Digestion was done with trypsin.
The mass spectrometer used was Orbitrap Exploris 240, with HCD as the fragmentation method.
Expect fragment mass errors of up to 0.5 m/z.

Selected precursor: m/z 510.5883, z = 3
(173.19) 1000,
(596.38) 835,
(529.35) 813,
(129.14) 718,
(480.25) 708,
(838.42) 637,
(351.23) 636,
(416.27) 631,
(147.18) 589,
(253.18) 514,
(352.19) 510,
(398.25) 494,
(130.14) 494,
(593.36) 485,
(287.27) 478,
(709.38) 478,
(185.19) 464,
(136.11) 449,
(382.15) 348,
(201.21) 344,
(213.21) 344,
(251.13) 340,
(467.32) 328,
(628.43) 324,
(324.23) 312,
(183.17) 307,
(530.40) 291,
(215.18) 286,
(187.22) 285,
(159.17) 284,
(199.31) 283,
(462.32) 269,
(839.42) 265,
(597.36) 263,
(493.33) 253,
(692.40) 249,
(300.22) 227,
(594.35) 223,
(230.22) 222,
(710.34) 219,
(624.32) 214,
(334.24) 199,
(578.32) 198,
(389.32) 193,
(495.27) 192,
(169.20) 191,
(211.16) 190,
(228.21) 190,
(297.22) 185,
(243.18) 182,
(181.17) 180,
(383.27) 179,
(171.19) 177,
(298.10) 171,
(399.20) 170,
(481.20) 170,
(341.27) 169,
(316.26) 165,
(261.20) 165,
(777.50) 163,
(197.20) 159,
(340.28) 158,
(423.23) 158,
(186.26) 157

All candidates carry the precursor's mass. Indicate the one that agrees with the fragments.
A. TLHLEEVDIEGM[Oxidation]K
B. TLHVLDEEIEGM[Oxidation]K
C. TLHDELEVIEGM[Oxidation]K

Answer: C
Counting the matched b and y ions gives 10 for A, 9 for B and 12 for C.

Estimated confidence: firm
Annotated peaks: 129.14 = y1-H2O, 147.18 = y1, 187.22 = a2, 197.20 = b2-H2O, 215.18 = b2, 297.22 = y5²⁺, 324.23 = a3, 334.24 = b3-H2O or y3-NH3, 351.23 = y3, 467.32 = b4, 480.25 = y4, 481.20 = y4+i, 578.32 = b5-H2O, 593.36 = y5, 594.35 = y5+i, 596.38 = b5, 597.36 = b5+i, 692.40 = y6 or b12²⁺, 709.38 = b6, 710.34 = b6+i, 838.42 = b7, 839.42 = b7+i